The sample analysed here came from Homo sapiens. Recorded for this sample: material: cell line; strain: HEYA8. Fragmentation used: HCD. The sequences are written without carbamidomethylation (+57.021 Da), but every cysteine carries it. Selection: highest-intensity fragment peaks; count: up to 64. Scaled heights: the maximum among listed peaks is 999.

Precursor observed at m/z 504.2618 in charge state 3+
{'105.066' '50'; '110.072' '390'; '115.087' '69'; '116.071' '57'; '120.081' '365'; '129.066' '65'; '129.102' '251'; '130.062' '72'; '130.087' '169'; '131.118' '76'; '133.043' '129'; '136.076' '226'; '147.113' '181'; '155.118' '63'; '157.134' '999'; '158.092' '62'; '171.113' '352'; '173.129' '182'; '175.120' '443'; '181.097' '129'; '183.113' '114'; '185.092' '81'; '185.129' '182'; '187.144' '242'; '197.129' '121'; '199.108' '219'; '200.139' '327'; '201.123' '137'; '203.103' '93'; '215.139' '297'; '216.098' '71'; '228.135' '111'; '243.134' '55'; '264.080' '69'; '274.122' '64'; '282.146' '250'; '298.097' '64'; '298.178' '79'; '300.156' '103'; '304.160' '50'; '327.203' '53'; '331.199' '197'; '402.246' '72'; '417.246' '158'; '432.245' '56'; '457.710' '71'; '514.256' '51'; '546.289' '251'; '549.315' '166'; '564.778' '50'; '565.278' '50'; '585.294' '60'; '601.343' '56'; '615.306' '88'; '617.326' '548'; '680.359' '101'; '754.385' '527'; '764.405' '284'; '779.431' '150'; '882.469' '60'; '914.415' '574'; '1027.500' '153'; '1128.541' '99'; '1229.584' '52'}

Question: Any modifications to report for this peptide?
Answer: Modifications to report: none.

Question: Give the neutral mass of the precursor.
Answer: The calculation (m/z − 1.00728) × 3 returns 1509.764 Da.

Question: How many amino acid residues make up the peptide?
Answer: Number of residues: 13.

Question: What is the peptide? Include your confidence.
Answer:
#1 ALPTTICHAELER (0.99)

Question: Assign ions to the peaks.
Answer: 110.072 is imm(H) | 133.043 is imm(C(cam)) | 157.134 is a2 | 158.092 is y1-NH3 | 171.113 is int(PT-CO) | 175.120 is y1 | 181.097 is int(PT-H2O) | 185.092 is int(TT-H2O) | 185.129 is b2 | 187.144 is int(TI-CO) | 197.129 is int(TI-H2O) | 199.108 is int(PT) | 203.103 is int(TT) | 215.139 is int(TI) | 243.134 is int(EL) | 274.122 is int(IC) | 282.146 is int(PTT-H2O) | 298.097 is int(CH) | 300.156 is int(PTT) | 304.160 is y2 | 417.246 is y3 | 457.710 is y7^2 | 514.256 is y8^2 | 546.289 is y4 | 564.778 is y9^2 | 565.278 is y9^2+i | 615.306 is y10^2 | 617.326 is y5 | 754.385 is y6 | 914.415 is y7 | 1027.500 is y8 | 1128.541 is y9

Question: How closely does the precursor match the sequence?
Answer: By calculation the m/z is 504.2609, which means an error of +1.7 ppm.

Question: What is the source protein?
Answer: Gem-associated protein 4 (GEMIN4, P57678), residues 131 to 143.

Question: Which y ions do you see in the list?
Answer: y1, y2, y3, y4, y5, y6, y7, y8, y9 and y10.